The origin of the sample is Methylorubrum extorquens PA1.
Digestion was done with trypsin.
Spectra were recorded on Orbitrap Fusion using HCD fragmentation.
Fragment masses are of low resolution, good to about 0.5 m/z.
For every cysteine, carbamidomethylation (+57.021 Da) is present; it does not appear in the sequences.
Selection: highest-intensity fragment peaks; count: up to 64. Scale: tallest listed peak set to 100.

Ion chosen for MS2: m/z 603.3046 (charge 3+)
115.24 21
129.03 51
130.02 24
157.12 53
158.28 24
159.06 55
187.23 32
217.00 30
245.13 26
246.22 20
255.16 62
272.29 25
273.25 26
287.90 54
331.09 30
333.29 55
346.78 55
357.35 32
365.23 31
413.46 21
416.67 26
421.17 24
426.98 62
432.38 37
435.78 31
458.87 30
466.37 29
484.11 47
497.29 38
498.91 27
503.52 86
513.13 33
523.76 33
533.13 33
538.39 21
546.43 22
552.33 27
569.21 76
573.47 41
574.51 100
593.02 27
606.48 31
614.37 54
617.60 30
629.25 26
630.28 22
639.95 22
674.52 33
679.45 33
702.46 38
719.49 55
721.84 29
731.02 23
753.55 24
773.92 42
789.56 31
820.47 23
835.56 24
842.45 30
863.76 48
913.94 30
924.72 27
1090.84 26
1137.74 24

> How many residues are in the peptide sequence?
Length: 17 residues.

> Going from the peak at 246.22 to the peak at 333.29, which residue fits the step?
The step is 87.07; serine (S) has residue mass 87.03 and matches it.

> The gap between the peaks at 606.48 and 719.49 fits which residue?
The separation is 113.01, consistent with leucine or isoleucine (L/I) at residue mass 113.08.

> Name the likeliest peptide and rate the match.
FGWSQLTDEAVAAVSAR (firm)

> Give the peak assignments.
246.22 y2, 333.29 y3, 432.38 y4, 503.52 y5, 574.51 y6, 287.90 y6(2+), 606.48 b5, 719.49 b6, 820.47 b7, 533.13 b9(2+), 593.02 y12-H2O(2+), 187.23 b2-H2O, 702.46 b6-NH3, 159.06 imm W

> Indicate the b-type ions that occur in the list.
b5, b6, b7 and b9.

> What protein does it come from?
Uracil-DNA glycosylase (ung, A0AAX3WMC2), residues 148 to 164.

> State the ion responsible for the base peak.
m/z 574.51 is due to y6, that is, the last 6 residues (AAVSAR), charge 1+.

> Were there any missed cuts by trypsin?
No missed cleavages.